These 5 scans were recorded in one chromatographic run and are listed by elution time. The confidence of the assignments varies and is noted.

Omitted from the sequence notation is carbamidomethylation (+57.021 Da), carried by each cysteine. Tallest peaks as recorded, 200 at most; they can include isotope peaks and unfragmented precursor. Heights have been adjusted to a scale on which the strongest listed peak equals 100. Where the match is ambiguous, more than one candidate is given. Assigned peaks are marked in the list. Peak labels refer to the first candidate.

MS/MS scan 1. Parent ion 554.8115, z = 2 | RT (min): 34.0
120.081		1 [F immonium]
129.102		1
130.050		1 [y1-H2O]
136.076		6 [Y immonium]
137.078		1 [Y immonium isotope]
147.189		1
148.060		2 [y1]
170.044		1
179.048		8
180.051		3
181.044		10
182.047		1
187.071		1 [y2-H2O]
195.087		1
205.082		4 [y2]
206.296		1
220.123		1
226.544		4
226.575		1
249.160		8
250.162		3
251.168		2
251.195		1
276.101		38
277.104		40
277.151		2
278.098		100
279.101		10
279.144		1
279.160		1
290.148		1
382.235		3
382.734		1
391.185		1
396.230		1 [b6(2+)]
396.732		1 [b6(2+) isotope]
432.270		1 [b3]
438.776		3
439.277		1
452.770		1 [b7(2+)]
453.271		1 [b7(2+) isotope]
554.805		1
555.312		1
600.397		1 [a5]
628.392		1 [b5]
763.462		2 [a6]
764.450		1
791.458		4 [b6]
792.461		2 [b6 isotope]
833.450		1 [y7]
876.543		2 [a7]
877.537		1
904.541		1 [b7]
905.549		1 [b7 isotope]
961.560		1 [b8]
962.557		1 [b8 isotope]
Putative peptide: FKRPVYIGE (confidence 0.65)

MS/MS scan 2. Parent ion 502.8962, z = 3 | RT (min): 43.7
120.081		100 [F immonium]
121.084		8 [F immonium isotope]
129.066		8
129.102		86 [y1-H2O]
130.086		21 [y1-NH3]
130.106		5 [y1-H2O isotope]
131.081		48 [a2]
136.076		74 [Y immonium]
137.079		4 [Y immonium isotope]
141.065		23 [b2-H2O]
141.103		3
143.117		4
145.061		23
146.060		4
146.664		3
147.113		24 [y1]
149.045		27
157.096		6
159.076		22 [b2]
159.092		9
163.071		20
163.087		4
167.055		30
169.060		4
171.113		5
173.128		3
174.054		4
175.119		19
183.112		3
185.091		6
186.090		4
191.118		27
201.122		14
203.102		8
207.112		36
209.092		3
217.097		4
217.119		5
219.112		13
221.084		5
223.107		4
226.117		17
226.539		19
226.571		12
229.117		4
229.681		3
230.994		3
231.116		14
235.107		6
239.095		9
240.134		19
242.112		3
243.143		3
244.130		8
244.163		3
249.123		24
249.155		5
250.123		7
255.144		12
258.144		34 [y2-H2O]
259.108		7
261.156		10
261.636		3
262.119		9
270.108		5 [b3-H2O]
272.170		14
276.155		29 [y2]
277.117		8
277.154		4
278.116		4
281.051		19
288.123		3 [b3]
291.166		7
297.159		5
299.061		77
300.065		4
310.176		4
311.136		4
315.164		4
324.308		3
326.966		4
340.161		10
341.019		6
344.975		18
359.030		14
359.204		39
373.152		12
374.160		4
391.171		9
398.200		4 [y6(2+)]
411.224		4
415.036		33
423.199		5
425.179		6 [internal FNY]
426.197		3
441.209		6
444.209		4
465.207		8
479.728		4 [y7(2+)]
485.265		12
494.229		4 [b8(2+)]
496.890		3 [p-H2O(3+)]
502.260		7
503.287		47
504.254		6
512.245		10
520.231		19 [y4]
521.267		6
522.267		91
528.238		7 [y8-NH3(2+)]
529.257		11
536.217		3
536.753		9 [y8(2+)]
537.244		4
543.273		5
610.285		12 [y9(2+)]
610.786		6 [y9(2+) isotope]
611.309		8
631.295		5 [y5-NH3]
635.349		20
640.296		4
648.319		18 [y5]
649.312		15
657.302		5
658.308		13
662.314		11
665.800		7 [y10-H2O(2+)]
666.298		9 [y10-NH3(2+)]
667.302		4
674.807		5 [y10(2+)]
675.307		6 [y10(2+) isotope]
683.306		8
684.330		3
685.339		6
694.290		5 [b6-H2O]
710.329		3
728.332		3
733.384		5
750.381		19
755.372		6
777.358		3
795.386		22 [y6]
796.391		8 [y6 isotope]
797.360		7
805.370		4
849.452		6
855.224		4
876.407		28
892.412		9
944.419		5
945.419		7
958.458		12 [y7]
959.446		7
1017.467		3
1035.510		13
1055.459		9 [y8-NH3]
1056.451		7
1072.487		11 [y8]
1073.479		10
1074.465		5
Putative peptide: GTEFNYFKEN[Deamidated]EK (confidence 0.98)
PTMs: deamidation on N10
Monoisotopic mass: 1505.6674 Da
Organism: Fervidobacterium pennivorans
Order taken from the database: G1-T2, E9-N10

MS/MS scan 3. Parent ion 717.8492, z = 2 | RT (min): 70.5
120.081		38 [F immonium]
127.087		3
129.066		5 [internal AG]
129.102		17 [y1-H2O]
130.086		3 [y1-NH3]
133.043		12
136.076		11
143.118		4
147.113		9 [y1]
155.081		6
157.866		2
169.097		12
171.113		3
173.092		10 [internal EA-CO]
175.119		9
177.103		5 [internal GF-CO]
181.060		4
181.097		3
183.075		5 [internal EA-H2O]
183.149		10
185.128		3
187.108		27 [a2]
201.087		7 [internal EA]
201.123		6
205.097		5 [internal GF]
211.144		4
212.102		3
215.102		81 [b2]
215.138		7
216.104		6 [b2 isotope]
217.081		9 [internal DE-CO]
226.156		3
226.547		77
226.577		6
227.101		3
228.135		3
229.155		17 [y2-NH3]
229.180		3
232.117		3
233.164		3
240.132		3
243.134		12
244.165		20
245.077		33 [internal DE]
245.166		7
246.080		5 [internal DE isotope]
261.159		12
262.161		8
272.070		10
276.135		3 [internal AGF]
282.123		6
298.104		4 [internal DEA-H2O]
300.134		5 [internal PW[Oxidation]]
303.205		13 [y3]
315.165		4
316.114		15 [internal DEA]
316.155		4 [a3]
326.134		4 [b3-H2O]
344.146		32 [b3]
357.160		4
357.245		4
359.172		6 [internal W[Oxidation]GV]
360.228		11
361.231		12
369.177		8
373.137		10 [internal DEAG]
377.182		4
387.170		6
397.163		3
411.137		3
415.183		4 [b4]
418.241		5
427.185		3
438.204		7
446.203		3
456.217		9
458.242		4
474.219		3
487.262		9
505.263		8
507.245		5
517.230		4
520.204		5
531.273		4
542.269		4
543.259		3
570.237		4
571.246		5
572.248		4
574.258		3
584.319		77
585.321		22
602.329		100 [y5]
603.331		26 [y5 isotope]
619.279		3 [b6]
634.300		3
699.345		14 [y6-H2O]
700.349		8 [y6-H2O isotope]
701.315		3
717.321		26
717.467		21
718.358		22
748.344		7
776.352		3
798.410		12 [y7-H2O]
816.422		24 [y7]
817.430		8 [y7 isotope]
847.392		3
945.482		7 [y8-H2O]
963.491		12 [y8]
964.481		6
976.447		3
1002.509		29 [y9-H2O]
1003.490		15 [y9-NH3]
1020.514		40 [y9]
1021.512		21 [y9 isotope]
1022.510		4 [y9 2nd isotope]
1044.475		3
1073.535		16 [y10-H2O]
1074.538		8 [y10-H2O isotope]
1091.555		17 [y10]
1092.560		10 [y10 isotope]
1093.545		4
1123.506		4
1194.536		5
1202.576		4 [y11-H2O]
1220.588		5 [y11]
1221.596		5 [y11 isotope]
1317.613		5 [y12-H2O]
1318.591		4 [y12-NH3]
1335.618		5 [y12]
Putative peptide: VDEAGFVDPW[Oxidation]GVK (confidence 0.70)

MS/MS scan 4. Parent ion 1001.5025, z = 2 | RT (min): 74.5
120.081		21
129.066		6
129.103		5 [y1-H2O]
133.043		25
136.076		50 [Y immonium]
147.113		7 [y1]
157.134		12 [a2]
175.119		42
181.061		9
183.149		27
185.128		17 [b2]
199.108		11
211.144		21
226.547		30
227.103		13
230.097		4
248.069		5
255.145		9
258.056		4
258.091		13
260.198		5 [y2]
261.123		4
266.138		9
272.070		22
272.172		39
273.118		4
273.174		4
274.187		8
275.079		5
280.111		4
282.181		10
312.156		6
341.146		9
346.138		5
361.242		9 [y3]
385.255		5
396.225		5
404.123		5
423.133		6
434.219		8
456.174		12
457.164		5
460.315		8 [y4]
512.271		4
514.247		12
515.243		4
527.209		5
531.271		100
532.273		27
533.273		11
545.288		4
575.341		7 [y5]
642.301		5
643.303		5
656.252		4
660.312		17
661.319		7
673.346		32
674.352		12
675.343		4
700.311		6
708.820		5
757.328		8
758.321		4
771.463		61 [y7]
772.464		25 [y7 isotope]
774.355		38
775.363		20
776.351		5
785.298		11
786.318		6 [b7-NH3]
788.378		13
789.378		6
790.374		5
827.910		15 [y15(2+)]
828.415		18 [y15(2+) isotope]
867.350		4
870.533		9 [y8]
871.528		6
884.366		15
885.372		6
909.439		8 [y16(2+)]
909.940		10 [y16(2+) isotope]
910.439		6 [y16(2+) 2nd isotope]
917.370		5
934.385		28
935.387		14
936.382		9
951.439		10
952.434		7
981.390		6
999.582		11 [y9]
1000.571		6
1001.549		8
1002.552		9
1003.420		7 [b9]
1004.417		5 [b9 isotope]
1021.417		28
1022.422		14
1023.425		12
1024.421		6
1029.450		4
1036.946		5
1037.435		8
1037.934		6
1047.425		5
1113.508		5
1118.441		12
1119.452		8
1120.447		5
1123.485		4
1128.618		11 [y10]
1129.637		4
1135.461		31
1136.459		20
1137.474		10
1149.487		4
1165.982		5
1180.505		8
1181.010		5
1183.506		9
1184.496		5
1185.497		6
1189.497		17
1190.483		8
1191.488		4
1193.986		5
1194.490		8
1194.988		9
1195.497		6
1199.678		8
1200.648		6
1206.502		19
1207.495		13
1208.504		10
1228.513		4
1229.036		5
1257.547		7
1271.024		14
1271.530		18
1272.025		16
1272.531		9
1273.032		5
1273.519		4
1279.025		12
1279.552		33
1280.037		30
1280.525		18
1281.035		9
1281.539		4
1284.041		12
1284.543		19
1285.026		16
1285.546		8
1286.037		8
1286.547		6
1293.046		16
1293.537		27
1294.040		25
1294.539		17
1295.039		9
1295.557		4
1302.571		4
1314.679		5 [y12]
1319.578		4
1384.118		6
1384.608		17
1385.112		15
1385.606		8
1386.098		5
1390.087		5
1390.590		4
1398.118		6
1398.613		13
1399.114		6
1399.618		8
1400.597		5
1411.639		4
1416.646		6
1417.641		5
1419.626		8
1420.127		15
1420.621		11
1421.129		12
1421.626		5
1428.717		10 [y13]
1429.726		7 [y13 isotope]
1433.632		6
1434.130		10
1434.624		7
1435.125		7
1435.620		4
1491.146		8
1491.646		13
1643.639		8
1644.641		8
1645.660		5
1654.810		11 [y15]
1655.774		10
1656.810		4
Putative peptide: AIYPENDAQ[Deamidated]EVPVDVTLK (confidence 0.98)
PTMs: deamidation on Q9
Monoisotopic mass: 2000.9943 Da
Organism: Fervidobacterium pennivorans
Order taken from the database: A1-I2, P4-E5, D7-A8, P12-V13

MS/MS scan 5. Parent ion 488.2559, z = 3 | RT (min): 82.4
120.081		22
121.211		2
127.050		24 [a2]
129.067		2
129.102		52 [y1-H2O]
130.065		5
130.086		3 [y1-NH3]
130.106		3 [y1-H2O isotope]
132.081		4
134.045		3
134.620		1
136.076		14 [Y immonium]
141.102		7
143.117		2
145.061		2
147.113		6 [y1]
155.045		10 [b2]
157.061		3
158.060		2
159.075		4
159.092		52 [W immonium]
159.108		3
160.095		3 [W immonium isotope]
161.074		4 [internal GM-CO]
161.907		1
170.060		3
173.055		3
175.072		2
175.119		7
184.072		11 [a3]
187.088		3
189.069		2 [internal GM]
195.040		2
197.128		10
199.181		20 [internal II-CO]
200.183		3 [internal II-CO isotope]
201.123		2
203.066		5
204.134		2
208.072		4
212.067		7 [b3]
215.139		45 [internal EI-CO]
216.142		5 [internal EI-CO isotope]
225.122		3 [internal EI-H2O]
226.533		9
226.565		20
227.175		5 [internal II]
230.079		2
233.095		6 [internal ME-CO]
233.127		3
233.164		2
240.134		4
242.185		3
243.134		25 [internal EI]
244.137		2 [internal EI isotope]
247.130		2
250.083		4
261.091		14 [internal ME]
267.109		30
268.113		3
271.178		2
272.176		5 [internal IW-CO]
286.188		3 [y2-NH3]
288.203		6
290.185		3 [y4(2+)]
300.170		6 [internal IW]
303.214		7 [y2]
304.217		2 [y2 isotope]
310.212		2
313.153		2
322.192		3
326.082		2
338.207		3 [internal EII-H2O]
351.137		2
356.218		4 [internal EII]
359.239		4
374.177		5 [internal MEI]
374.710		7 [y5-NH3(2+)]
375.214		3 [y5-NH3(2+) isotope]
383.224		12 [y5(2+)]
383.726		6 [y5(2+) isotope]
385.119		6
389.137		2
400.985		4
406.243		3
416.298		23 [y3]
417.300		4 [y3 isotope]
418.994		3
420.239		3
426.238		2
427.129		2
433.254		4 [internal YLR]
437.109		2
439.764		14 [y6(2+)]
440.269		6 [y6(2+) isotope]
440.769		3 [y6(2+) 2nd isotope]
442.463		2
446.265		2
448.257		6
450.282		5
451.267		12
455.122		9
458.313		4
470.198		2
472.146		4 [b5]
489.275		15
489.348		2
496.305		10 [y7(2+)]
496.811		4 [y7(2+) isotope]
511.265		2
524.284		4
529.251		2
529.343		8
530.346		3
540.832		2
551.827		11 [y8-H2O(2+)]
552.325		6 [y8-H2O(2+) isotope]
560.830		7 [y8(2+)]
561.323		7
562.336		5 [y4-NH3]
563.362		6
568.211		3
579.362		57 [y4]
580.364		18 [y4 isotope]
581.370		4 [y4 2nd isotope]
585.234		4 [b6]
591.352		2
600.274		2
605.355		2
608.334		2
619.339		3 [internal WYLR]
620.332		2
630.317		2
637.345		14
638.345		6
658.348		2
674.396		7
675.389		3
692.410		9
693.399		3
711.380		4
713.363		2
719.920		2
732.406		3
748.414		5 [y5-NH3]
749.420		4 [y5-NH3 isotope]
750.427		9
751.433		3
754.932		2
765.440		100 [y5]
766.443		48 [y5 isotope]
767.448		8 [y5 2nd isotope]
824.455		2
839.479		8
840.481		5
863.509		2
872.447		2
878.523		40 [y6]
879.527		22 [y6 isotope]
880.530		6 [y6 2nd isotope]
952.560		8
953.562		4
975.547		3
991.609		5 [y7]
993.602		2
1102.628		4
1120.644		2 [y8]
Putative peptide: D[Dehydrated]GGMEIIWYLRK (confidence 0.70) / DGGME[Dehydrated]IIWYLRK (confidence 0.15)
These differ only in where the modification sits.
Organism: Fervidobacterium pennivorans

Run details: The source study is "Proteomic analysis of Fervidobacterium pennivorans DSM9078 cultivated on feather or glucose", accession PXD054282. The sample was sourced from Fervidobacterium pennivorans DSM 9078. Recorded for this sample: strain: DSM 9078; genome: CP003260. The protein sample was treated with trypsin for digestion. Instrument: Orbitrap Exploris 480.